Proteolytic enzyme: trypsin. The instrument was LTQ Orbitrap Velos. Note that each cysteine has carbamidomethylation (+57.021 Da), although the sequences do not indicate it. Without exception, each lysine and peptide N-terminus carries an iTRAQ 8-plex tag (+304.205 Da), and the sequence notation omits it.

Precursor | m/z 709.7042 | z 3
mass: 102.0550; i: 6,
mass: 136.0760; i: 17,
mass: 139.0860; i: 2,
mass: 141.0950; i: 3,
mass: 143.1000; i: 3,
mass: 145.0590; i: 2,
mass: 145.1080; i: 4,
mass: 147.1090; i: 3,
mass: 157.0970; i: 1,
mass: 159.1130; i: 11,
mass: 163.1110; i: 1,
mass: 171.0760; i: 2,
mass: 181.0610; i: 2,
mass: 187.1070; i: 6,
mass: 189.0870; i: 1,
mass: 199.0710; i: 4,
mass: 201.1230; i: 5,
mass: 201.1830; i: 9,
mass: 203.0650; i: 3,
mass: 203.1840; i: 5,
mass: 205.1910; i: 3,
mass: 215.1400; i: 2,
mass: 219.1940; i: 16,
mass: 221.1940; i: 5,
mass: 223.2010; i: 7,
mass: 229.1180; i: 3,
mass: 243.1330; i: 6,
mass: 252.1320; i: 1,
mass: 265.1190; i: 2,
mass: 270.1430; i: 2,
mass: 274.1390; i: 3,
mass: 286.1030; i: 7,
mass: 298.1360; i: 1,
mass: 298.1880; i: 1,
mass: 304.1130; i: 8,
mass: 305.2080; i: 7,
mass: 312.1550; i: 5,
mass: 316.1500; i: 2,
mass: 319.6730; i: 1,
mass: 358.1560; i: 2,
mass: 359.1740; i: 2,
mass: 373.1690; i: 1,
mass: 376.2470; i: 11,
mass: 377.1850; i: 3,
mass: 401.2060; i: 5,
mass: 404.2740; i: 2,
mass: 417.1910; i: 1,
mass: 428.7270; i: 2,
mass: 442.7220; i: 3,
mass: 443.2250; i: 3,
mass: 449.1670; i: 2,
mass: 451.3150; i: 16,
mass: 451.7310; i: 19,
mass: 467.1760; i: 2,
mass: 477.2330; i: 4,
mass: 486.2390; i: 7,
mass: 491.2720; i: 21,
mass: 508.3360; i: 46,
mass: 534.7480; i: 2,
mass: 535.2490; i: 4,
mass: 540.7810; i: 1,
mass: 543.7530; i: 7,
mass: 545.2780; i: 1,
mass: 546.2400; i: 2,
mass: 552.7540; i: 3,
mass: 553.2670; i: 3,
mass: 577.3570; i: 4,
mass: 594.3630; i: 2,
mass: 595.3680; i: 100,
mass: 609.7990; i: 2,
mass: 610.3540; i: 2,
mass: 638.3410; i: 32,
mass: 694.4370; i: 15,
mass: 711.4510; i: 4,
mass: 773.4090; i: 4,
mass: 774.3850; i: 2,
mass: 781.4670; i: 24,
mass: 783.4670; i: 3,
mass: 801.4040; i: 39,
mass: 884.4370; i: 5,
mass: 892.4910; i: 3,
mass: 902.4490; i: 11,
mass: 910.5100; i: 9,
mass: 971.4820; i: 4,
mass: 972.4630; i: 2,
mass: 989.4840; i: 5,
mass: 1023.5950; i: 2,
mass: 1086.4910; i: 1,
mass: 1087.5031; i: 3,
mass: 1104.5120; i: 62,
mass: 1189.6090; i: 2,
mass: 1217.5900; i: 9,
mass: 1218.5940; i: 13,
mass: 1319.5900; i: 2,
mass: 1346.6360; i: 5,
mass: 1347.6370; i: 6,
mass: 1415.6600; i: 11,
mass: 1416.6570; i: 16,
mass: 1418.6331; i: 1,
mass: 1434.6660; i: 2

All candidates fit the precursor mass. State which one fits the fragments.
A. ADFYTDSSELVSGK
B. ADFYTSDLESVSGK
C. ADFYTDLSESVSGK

B.

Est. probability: 0.99
Fragment assignments: 102.06: imm(E), 136.08: imm(Y), 145.06: int SG, 159.11: int SV-CO, 171.08: int TS-H2O, 187.11: int SV, 189.09: int TS, 201.12: int DL-CO, 203.07: int SD, 229.12: int DL, 243.13: int LE, 265.12: int YT, 274.14: int SVS, 286.10: int TSD-H2O, 298.14: int SDL-H2O, 298.19: y3++, 304.11: int TSD, 305.21: intact tag, 316.15: int SDL, 358.16: int DLE, 376.25: b1, 451.32: y1, 467.18: int YTSD, 491.27: b2, 508.34: y2, 577.36: y3-H2O, 595.37: y3, 638.34: b3, 694.44: y4, 773.41: a4, 781.47: y5, 801.40: b4, 884.44: b5-H2O, 892.49: y6-H2O, 902.45: b5, 910.51: y6, 989.48: b6, 1023.60: y7, 1086.49: b7-H2O, 1104.51: b7, 1217.59: b8, 1218.59: b8 M+1, 1346.64: b9, 1347.64: b9 M+1, 1415.66: b10-H2O, 1416.66: b10-H2O M+1